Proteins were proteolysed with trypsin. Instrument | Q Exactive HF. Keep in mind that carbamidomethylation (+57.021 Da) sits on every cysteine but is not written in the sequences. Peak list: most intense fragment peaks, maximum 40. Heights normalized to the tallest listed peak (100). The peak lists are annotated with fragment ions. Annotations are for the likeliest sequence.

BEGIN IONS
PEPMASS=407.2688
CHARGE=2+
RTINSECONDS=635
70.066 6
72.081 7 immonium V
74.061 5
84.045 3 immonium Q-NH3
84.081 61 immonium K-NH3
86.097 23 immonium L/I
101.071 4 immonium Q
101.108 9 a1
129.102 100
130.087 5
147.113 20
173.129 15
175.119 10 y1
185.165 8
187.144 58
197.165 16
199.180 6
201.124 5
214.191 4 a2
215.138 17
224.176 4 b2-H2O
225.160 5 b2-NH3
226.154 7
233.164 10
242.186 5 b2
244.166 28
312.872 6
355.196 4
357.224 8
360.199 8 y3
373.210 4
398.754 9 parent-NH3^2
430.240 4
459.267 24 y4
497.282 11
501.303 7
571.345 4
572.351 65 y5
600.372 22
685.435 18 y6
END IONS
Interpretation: KIIVQGR (98%)
Modifications: none
Chemical formula: C36H68N12O9
Theoretical neutral mass: 812.5232 Da
Mass error: -0.2 ppm
Intensity explained: 41%
Bond coverage: 5 of 6
Neutral mass: 812.523 Da
Stretches of unproven order: Q5-G6